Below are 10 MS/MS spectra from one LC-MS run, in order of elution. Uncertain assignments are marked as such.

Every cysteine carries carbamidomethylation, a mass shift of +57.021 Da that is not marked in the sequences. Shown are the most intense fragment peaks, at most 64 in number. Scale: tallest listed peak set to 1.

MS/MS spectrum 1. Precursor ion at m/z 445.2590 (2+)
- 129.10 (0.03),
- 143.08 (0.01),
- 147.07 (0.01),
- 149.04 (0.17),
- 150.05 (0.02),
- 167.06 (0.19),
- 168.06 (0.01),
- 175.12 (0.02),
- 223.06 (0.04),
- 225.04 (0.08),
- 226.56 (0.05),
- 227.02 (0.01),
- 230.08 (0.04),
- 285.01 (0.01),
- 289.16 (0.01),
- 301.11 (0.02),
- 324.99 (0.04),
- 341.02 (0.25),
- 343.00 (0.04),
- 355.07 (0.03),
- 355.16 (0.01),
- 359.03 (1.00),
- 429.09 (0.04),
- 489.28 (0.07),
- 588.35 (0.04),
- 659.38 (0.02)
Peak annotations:
588.35,y(5)
129.10,y(1)-H2O
Rank 1: STLLDGRK
P(correct): 0.60
Not ruled out: none found
Neutral mass: 888.503 Da

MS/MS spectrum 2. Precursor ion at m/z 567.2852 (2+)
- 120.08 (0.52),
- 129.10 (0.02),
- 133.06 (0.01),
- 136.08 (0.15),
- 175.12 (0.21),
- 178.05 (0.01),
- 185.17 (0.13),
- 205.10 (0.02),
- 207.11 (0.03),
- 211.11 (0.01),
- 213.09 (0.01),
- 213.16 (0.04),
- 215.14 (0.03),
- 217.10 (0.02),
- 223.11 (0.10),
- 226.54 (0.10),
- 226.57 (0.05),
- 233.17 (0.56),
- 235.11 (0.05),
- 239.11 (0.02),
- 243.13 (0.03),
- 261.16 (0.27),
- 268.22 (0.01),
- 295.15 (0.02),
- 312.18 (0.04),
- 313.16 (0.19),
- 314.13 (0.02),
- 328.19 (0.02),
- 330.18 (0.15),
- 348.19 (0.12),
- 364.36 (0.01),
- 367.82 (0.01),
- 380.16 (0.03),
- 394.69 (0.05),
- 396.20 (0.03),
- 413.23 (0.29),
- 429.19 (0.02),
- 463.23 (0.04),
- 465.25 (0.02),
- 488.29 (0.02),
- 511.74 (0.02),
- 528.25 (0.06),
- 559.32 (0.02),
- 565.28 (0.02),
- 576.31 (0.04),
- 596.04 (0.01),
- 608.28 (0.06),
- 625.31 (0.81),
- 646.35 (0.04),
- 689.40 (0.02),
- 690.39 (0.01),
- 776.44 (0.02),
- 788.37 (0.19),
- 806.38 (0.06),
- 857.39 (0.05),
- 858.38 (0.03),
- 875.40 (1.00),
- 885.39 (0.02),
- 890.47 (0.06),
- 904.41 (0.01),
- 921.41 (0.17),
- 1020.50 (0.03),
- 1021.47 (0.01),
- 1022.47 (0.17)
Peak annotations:
175.12,y(1) +R
488.29,y(4) +VVD
559.32,y(5) +A
646.35,y(6) +S
806.38,y(7) +C
921.41,y(8) +D
1020.50,y(9) +V
213.16,b(2) +LV
328.19,b(3) +D
788.37,y(7)-H2O
394.69,y(7)-H2O++
185.17,a(2)
Rank 1: LVDCSAVVDR
P(correct): 0.99
Not ruled out: none found
Formula: C46H80N14O17S; Calculated mass: 1132.5547 Da; Neutral mass: 1132.556 Da; Order not shown by the fragments: V7-D9

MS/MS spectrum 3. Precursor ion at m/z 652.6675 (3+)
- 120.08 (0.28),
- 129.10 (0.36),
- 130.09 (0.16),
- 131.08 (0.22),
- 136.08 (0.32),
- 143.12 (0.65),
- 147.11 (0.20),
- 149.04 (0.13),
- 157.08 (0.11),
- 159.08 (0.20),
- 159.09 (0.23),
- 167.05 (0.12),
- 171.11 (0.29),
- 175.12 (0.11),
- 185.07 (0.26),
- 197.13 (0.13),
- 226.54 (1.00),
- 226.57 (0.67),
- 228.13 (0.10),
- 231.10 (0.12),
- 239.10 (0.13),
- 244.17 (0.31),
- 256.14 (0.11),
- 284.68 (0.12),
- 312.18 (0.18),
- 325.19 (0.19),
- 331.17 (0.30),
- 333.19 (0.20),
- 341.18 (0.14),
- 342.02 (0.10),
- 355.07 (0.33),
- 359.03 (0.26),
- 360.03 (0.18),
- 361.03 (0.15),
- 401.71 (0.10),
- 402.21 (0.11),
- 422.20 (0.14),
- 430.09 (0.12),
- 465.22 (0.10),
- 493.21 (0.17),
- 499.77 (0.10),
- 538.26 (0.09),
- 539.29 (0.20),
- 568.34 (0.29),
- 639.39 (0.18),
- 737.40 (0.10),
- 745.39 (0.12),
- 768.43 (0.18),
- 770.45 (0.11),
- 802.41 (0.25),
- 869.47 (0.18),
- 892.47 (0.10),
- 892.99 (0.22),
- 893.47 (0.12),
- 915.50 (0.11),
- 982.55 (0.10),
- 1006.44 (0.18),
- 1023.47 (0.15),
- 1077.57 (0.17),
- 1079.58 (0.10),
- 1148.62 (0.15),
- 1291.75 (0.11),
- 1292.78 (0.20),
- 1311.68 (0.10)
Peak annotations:
147.11,y(1) +K
333.19,y(2) +W
737.40,y(6)
1077.57,y(9) +PDK
539.29,y(9)++
1148.62,y(10) +A
1311.68,y(11) +Y
159.08,b(2) +AS
129.10,y(1)-H2O
130.09,y(1)-NH3
131.08,a(2)
120.08,imm F
136.08,imm Y
159.09,imm W
Rank 1: ASTGTVQYAPDKSAFVWK
P(correct): 0.90
Not ruled out: none found
Formula: C90H134N22O27; Calculated mass: 1954.9789 Da; Neutral mass: 1954.981 Da; Order not shown by the fragments: A1-S2, T3-Q7, P10-K12, S13-V16

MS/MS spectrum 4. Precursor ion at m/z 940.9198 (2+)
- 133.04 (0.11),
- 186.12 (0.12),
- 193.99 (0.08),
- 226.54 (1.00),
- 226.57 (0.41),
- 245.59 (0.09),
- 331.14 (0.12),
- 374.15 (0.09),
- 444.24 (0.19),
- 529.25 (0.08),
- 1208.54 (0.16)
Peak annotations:
444.24,y(4)
1208.54,y(12)
374.15,b(3) +NVC
186.12,a(2)
331.14,int(CGL)
133.04,imm C(cam)
Rank 1: NVCGLEGATSGEFDPEAK
P(correct): 0.60
Not ruled out: none found
Neutral mass: 1879.825 Da

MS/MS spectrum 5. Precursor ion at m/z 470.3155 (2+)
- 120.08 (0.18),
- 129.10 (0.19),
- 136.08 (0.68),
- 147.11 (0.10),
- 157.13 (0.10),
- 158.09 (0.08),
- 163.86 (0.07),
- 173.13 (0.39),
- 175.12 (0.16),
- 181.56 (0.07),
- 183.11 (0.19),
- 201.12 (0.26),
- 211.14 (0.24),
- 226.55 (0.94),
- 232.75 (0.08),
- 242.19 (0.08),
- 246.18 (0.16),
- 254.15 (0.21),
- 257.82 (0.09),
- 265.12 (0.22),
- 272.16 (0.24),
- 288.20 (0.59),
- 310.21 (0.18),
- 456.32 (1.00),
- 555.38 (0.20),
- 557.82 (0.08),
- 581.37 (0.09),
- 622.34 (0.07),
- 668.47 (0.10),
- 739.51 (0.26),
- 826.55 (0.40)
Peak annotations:
147.11,y(1) +K
246.18,y(2) +V
456.32,y(4) +PL
555.38,y(5) +V
668.47,y(6) +L
739.51,y(7) +A
201.12,b(2) +IS
272.16,b(3) +A
581.37,b(6) +LVP
129.10,y(1)-H2O
183.11,b(2)-H2O
254.15,b(3)-H2O
173.13,a(2)
211.14,int(PL)
310.21,int(LVP)
Rank 1: ISALVPLVK
P(correct): 0.99
Not ruled out: none found
Formula: C45H82N10O11; Calculated mass: 938.6165 Da; Neutral mass: 938.616 Da; Order not shown by the fragments: I1-S2

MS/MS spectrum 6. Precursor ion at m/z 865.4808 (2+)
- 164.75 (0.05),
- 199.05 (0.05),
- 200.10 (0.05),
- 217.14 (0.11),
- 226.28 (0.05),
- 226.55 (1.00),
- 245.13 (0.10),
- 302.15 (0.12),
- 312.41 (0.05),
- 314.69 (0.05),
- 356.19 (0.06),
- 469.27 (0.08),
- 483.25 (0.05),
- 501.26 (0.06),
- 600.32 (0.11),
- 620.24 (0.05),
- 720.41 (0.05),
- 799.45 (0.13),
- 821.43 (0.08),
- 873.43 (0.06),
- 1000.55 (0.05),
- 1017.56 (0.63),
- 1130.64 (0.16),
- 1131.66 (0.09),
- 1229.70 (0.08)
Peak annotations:
821.43,y(8)
1017.56,y(10) +PV
1130.64,y(11) +I
1229.70,y(12) +V
245.13,b(2) +ML
302.15,b(3) +G
600.32,b(6) +AQV
217.14,a(2)
200.10,int(AQ)
356.19,int(GAQV)
Rank 1: MLGAQVIPVTSGSQTLK
P(correct): 0.90
Not ruled out: none found
Formula: C75H132N20O24S; Calculated mass: 1728.9444 Da; Neutral mass: 1728.947 Da; Order not shown by the fragments: M1-L2, A4-Q5, P8-V9, T10-K17

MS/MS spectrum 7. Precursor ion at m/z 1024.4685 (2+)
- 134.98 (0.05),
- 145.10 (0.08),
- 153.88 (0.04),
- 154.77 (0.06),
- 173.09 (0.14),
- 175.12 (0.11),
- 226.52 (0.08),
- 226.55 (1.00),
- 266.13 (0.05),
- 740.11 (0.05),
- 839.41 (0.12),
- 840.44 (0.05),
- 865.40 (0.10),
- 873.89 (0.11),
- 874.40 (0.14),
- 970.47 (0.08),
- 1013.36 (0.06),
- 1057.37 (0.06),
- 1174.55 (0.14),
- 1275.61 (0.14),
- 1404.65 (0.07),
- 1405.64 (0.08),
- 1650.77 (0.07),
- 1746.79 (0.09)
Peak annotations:
175.12,y(1) +R
839.41,y(7)
970.47,y(8) +M
1174.55,y(10) +GF
1275.61,y(11) +T
1404.65,y(12) +E
1746.79,y(16)
873.89,y(16)++
173.09,b(2) +TA
865.40,y(16)-NH3++
145.10,a(2)
1405.64,y(12) isotope
Rank 1: TAEPSGTETGFMTEYVATR
P(correct): 0.90
Not ruled out: none found
Formula: C87H134N22O33S; Calculated mass: 2046.9204 Da; Neutral mass: 2046.922 Da; Order not shown by the fragments: T1-A2, P4-T7, G10-F11, T13-T18

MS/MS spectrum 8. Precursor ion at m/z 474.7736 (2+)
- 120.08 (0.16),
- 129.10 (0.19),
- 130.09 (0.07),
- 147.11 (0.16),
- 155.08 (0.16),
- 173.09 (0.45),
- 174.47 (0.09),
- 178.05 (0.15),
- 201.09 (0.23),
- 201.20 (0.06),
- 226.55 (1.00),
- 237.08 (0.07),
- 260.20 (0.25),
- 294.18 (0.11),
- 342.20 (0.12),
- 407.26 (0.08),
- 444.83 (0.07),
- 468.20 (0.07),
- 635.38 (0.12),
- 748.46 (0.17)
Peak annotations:
147.11,y(1) +K
260.20,y(2) +L
407.26,y(3) +F
748.46,y(6) +ELV
201.09,b(2) +EA
129.10,y(1)-H2O
130.09,y(1)-NH3
173.09,a(2)
342.20,int(ELV)
120.08,imm F
Rank 1: EAELVFLK
P(correct): 0.98
Not ruled out: none found
Formula: C45H73N9O13; Calculated mass: 947.5328 Da; Neutral mass: 947.533 Da; Order not shown by the fragments: E1-A2, E3-V5

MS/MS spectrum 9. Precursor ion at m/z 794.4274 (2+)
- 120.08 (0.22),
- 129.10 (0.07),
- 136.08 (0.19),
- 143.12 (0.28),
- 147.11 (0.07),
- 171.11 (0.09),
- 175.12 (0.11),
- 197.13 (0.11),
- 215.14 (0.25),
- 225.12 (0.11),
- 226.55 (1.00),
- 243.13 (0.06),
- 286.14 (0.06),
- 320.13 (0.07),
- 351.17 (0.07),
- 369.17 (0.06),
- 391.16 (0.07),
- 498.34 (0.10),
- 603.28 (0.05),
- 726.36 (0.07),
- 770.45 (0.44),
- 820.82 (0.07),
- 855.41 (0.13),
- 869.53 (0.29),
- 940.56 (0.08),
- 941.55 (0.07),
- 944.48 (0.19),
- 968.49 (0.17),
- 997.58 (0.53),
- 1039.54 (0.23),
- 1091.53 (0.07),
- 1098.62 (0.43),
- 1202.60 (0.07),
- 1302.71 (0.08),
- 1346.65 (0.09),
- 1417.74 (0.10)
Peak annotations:
175.12,y(1) +R
498.34,y(4) +PLI
770.45,y(7) +GNT
869.53,y(8) +V
940.56,y(9) +A
997.58,y(10) +G
1098.62,y(11) +T
1302.71,y(13) +GF
1417.74,y(14) +D
171.11,b(2) +AV
286.14,b(3) +D
143.12,a(2)
320.13,int(DGF)
120.08,imm F
Rank 1: AVDGFTGAVGNTPLIR
P(correct): 0.99
Not ruled out: none found
Formula: C70H114N20O22; Calculated mass: 1586.8417 Da; Neutral mass: 1586.840 Da; Order not shown by the fragments: A1-V2, G4-F5, G10-T12, P13-I15
Probable second peptide in the scan: ELGSYALEEYTSVK (2+), giving y(1) 147.11, b(2) 243.13, y(6) 726.36, y(7) 855.41, y(8) 968.49, y(9) 1039.54, y(12) 1346.65

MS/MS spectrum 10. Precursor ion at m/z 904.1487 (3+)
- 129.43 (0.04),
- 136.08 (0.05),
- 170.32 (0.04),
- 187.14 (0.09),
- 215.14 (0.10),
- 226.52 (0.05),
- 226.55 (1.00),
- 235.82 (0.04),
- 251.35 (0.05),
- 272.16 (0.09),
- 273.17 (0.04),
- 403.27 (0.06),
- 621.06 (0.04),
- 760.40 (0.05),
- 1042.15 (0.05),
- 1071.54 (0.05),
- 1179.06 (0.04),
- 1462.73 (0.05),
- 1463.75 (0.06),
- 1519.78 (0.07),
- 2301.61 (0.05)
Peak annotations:
403.27,y(4)
1519.78,y(15)
760.40,y(15)++
1071.54,y(21)++
215.14,b(2) +TL
272.16,b(3) +G
187.14,a(2)
136.08,imm Y
Rank 1: TLGIAITAYSSLGPQSYVELGADKGAK
P(correct): 0.60
Not ruled out: none found
Neutral mass: 2709.424 Da

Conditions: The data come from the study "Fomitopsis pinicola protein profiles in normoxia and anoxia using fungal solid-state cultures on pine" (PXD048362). Organism of origin: Fomitopsis pinicola. Shotgun proteomics compared the brown-rot fungus Fomitopsis pinicola grown in solid-state culture on pine wood under normoxia (air) and anoxia (nitrogen). The aim was to characterise the molecular changes, including wood-degrading enzymes, induced by each atmosphere. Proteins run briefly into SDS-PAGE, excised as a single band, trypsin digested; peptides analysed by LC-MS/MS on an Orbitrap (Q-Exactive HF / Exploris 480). Protease used: trypsin. Source instrument: Orbitrap Exploris 480.